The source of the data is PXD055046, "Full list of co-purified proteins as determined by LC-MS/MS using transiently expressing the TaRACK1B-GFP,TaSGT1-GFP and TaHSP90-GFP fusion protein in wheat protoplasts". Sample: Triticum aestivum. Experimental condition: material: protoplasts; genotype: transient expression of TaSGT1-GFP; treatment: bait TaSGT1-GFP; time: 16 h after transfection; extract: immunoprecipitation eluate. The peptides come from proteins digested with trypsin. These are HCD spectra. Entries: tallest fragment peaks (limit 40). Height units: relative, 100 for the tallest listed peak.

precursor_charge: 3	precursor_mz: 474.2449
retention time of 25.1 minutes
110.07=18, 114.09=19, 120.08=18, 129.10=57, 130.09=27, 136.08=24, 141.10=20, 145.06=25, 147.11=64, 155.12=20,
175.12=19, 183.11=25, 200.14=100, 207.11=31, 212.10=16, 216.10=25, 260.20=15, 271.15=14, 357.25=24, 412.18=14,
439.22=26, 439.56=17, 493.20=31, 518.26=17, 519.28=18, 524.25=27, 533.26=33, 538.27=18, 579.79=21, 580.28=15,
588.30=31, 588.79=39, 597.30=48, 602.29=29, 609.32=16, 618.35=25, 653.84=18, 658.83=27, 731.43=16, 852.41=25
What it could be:
#1 NIQVVSNRDPLK plus a calcium ion in place of two protons (+37.947 Da), site not determined, 90%
Labelled peaks: {"y1-H2O": 129.10, "y1-NH3": 130.09, "y1": 147.11, "a2": 200.14, "y2": 260.20, "internal-NR": 271.15, "y3": 357.25, "y4-NH3": 493.20, "y10-H2O^2+": 588.30, "y10-NH3^2+": 588.79, "y10^2+": 597.30, "y11^2+": 653.84}